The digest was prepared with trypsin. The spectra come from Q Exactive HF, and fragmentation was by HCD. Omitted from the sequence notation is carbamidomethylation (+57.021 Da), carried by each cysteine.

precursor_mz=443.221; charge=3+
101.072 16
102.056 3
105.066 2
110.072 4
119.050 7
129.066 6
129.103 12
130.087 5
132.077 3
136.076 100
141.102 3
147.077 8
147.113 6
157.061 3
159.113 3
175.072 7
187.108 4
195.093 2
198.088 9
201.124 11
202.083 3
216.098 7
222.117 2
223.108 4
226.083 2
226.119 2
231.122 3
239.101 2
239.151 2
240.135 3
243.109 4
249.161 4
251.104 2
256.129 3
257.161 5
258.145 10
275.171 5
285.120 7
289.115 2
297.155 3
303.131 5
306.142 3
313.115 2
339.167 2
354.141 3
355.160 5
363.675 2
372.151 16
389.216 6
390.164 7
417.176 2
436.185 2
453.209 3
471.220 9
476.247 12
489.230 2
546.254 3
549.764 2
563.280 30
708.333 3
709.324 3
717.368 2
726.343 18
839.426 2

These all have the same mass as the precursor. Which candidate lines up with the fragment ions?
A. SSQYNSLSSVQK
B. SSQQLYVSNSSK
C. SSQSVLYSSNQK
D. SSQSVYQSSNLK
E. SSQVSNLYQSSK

SSQSVLYSSNQK, candidate C.

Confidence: confident
Annotation: 136.076 (immonium Y), 563.280 (y5), 726.343 (y6), 372.151 (b4-18), 101.072 (immonium Q), 476.247 (y4), 129.103 (y1-18), 258.145 (y2-17), 471.220 (b5-18), 198.088 (SQ-18 internal), 147.077 (a2), 285.120 (b3-18), 175.072 (b2), 216.098 (SQ internal), 390.164 (b4), 389.216 (y3), 147.113 (y1), 303.131 (b3), 257.161 (y2-18), 130.087 (y1-17), 355.160 (y6-17^2), 275.171 (y2), 223.108 (YS-28 internal), 187.108 (SV internal), 243.109 (NQ internal), 159.113 (SV-28 internal), 157.061 (b2-18), 546.254 (y5-17), 708.333 (y6-18), 202.083 (SN internal), 489.230 (b5), 251.104 (YS internal), 289.115 (SSN internal), 839.426 (y7), 417.176 (SSNQ internal), 363.675 (y6^2)